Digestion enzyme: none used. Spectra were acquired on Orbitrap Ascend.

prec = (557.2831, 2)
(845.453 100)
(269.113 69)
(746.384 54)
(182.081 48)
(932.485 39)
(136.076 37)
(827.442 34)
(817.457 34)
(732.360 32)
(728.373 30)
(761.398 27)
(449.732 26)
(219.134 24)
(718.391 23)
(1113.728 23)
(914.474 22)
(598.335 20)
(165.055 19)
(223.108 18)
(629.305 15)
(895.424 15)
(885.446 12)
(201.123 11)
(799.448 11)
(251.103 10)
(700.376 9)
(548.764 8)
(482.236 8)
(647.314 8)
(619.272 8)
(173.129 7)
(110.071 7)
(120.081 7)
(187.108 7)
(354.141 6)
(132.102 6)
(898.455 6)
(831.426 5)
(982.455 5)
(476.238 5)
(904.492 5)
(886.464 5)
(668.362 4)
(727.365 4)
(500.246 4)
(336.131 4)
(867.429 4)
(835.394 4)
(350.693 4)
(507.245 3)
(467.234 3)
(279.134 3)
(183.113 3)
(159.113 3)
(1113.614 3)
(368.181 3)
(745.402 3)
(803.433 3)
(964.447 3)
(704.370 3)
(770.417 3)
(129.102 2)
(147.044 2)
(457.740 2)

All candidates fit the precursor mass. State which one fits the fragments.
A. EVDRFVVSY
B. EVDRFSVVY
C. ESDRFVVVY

Option A.

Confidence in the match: 99%
Annotated peaks:
- 120.08: immonium F
- 136.08: immonium Y
- 159.11: int(VS-CO)
- 182.08: y(1)
- 187.11: int(VS)
- 201.12: a(2)
- 251.10: y(2)-H2O
- 269.11: y(2)
- 368.18: y(3)
- 457.74: b(8)-H2O^2+
- 482.24: b(4)-H2O
- 500.25: b(4)
- 548.76: p-NH3^2+
- 629.31: b(5)-H2O
- 647.31: b(5)
- 718.39: a(6)
- 728.37: b(6)-H2O
- 746.38: b(6)
- 770.42: y(6)
- 817.46: a(7)
- 827.44: b(7)-H2O
- 845.45: b(7)
- 867.43: y(7)-H2O
- 885.45: y(7)
- 904.49: a(8)
- 914.47: b(8)-H2O
- 932.49: b(8)
Likely interfering peptide: TDHYFLRY, charge 2, m/z 557.77; its peaks: b(3) 354.14, y(4) 598.34, y(5) 761.40, y(6) 898.46